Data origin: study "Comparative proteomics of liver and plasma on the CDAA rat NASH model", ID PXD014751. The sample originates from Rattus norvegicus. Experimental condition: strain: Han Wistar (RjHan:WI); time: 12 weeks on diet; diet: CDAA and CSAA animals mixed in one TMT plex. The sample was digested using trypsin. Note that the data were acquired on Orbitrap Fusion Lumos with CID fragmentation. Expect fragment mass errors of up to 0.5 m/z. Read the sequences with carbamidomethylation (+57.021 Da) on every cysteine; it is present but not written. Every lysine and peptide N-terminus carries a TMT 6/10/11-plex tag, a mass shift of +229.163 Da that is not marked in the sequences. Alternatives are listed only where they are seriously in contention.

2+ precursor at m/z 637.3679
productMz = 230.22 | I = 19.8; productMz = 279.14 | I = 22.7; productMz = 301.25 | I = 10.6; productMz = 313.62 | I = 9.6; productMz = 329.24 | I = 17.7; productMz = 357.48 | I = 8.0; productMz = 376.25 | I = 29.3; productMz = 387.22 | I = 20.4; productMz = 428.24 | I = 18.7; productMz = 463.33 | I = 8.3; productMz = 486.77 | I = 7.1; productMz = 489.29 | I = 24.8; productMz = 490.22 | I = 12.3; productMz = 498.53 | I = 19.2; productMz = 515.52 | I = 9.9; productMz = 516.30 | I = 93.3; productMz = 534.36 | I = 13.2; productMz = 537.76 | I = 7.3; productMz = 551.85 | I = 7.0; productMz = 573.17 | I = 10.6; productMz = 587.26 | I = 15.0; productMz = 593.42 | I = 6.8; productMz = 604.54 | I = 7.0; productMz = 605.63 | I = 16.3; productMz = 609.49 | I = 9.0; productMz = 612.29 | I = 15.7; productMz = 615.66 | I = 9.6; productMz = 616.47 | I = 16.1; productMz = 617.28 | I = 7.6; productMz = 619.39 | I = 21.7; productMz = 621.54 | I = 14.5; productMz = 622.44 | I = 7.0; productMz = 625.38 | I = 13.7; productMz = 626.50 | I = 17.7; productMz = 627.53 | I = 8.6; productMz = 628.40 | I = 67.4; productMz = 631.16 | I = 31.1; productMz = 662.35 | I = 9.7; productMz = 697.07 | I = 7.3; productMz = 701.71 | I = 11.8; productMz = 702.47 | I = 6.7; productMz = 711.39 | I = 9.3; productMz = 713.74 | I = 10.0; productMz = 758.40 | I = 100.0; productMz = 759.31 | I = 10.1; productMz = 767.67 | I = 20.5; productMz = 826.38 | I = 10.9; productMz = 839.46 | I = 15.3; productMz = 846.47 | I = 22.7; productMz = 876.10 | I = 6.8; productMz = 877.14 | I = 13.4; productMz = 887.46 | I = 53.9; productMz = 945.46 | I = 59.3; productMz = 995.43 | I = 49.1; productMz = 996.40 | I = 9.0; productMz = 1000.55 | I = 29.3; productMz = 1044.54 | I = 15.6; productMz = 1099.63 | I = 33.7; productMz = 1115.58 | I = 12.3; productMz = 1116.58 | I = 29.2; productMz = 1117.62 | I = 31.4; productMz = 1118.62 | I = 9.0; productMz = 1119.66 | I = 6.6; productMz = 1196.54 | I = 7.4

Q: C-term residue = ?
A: R, that is, arginine.

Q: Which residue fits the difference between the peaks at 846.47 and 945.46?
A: The spacing comes out at 98.99. That corresponds to valine (V), residue mass 99.07.

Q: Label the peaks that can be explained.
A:
y3 +IVR	387.22
y4 +E	516.30
y5 +D	631.16
y7 +SQ	846.47
y8 +V	945.46
b1 +V	329.24
b2 +V	428.24
b5 +SQD	758.40
b6 +E	887.46
b7 +I	1000.55
b8 +V	1099.63
b4-18	625.38
a1	301.25
precursor-18^2	628.40

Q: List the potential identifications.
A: VVSQDEIVR, firm, 99%

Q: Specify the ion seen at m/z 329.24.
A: At m/z 329.24 the ion is b1, which denotes the first residue (V), charge 1+.

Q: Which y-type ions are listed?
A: y3, y4, y5, y7 and y8.

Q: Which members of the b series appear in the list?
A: b1, b2, b5, b6, b7 and b8.